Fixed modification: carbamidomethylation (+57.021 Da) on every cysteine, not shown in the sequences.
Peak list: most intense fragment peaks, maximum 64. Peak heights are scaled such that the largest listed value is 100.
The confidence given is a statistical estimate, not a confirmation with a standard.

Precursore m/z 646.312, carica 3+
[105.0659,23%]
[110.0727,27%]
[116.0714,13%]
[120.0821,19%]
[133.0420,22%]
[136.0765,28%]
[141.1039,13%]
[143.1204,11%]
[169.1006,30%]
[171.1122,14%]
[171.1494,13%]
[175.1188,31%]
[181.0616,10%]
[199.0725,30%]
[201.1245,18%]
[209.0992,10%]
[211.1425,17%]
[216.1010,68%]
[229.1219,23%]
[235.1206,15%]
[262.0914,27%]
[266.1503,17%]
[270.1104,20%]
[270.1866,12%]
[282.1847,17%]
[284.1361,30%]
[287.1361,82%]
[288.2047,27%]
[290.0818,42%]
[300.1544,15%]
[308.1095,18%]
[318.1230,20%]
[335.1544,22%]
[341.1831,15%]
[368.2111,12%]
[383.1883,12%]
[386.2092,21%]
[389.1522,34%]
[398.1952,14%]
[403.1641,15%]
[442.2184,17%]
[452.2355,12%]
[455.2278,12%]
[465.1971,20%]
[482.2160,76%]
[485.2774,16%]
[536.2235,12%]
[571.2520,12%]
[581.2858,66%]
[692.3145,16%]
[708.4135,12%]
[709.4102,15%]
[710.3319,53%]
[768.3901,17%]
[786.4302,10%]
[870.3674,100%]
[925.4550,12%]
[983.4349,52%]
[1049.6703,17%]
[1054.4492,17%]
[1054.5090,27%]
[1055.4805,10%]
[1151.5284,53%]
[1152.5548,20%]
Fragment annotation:
* 120.0821 = imm F
* 133.0420 = imm C(cam)
* 171.1122 = internal AV
* 175.1188 = y1
* 199.0725 = b2-NH3
* 216.1010 = b2
* 270.1104 = b3-NH3
* 282.1847 = internal PAL
* 287.1361 = b3
* 290.0818 = internal CE
* 300.1544 = internal VEA
* 308.1095 = internal FC
* 318.1230 = y2-NH3
* 335.1544 = y2
* 341.1831 = internal ATPA
* 386.2092 = b4
* 389.1522 = internal CEV
* 403.1641 = internal LCE
* 465.1971 = y3-NH3
* 482.2160 = y3
* 485.2774 = b5
* 536.2235 = internal CEVF
* 581.2858 = y4
* 692.3145 = y5-H2O
* 710.3319 = y5
* 768.3901 = b8-H2O
* 870.3674 = y6
* 925.4550 = y16²⁺
* 983.4349 = y7
* 1151.5284 = y9
Candidates: {"SQAVVEATPALCEVFCR": 0.99}
Mods: only the fixed ones
Formula: C82H133N23O27S2
Share of listed intensity explained: 63%
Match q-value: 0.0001
Species: Oryctolagus cuniculus
Measured neutral mass: 1935.914 Da
Stretches of unproven order: E6-T8, P9-A10

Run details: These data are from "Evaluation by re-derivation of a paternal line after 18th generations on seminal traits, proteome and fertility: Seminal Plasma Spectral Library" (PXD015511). The sample was taken from Oryctolagus cuniculus. Digested with trypsin. Tandem mass spectra were obtained on TripleTOF 5600.